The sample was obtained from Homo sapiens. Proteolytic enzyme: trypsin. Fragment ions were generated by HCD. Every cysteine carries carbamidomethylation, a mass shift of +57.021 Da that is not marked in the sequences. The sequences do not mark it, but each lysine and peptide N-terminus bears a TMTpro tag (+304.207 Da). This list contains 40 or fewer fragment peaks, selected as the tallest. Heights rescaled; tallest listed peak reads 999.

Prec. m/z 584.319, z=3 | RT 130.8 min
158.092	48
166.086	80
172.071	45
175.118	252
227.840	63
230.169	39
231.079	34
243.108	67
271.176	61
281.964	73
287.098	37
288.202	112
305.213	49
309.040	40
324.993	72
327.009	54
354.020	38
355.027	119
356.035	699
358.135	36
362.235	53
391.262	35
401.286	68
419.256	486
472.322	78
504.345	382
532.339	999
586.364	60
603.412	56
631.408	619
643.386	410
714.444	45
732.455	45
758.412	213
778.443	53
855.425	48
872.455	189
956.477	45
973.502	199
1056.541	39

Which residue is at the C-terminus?
R (arginine).

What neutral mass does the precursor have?
Taking the proton mass 1.00728 off the m/z and then multiplying by 3 gives 1749.935 Da.

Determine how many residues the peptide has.
Residue count: 14.

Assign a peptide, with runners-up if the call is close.
GGIVM(ox)TNDGNAILR
Match confidence: secure, 99%
Next best: none

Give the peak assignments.
158.092: y1-NH3, 172.071: int GN, 175.118: y1, 243.108: int GNA, 271.176: y2-NH3, 287.098: int NDG, 288.202: y2, 305.213: tag ion, 358.135: int DGNA, 362.235: b1, 391.262: a2, 401.286: y3, 419.256: b2, 472.322: y4, 504.345: a3, 532.339: b3, 586.364: y5, 603.412: a4, 631.408: b4, 643.386: y6, 714.444: b5-CH4SO, 758.412: y7, 778.443: b5, 855.425: y8-NH3, 872.455: y8, 956.477: y9-NH3, 973.502: y9, 1056.541: y10-CH4SO

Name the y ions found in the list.
y1, y2, y3, y4, y5, y6, y7, y8 and y9.

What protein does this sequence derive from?
T-complex protein 1 subunit gamma (CCT3, P49368), residues 55 to 68.

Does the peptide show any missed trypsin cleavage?
No missed sites.

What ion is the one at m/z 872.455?
At m/z 872.455: y8, corresponding to the last 8 residues (NDGNAILR), charge 1+.